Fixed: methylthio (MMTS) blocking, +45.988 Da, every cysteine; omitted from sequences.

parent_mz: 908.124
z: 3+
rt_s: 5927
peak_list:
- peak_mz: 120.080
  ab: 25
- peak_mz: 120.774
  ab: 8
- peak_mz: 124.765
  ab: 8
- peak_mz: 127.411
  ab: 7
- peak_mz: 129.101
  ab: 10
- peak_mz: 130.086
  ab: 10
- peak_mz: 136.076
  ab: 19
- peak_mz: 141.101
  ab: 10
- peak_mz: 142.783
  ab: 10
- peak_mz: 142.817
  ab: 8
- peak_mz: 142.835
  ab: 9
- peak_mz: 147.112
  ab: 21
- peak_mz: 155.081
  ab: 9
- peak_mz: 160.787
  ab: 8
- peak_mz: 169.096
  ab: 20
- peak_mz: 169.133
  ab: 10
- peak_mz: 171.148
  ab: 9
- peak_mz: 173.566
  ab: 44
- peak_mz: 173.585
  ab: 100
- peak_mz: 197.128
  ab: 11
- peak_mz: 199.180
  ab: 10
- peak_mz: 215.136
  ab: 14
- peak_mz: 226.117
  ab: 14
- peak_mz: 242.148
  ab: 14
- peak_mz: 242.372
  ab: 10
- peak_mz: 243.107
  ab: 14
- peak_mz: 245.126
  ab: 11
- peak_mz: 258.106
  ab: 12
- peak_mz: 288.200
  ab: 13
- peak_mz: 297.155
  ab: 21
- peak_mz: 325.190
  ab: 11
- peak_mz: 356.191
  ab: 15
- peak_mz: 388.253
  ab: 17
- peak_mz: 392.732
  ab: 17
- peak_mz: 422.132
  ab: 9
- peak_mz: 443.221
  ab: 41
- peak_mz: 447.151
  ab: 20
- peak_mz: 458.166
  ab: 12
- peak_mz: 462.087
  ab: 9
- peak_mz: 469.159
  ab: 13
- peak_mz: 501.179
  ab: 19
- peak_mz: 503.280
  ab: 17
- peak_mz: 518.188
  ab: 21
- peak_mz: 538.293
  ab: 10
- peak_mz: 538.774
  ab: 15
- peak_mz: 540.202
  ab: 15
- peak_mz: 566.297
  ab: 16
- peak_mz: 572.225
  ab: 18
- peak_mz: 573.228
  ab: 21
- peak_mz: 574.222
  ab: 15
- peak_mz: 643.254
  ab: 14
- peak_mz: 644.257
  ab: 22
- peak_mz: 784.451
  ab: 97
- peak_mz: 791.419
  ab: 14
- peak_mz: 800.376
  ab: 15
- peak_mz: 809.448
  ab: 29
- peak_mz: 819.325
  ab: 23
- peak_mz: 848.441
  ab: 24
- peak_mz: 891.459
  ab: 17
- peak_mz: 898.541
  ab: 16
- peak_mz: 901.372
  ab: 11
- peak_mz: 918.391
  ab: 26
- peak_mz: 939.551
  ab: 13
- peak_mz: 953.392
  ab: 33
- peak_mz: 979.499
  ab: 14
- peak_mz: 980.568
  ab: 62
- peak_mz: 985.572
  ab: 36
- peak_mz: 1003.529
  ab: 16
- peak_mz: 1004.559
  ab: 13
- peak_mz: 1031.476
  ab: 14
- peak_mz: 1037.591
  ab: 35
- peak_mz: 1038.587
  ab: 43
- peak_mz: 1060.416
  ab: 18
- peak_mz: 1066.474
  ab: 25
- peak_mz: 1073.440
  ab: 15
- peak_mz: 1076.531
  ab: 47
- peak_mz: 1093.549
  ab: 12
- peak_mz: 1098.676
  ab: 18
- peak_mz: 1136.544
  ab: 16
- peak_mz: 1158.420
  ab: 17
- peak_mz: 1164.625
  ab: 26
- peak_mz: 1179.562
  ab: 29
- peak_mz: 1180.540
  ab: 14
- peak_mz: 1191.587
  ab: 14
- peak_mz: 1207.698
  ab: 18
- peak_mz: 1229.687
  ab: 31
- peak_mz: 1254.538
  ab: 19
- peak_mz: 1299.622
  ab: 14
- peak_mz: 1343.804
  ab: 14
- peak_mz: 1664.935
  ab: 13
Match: VVGYFVSGCDPTIMGIGPVPAIN[Deamidated]GALK 90%
Modifications: deamidation on N23; Molecular formula: C123H196N28O35S3; Monoisotopic mass: 2721.3580 Da; Cleavages seen: 9 of 26; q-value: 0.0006; Stretches of unproven order: V1-F5, V6-D10, P11-M14, G15-I16, P18-V19, P20-I22, G24-L26
Fragment ions:
784.451  y8
980.568  y10
1038.587  y11+i
1037.591  y11
120.080  immonium F
147.112  y1
136.076  immonium Y
1207.698  y13
392.732  y8^2
503.280  y5
388.253  y4
566.297  b5
1073.440  b10
242.148  internal-GAL
129.101  y1-H2O
130.086  y1-NH3
171.148  a2

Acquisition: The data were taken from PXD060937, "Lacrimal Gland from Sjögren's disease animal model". Species sampled: Mus musculus. Recorded for this sample: material: lacrimal gland; strain: BALB/c; health: healthy control; time: 38 weeks of age; extract: urea lysate, S-Trap tryptic digest. Protein digestion was performed with trypsin. Instrument: Orbitrap Fusion ETD; fragmentation: HCD.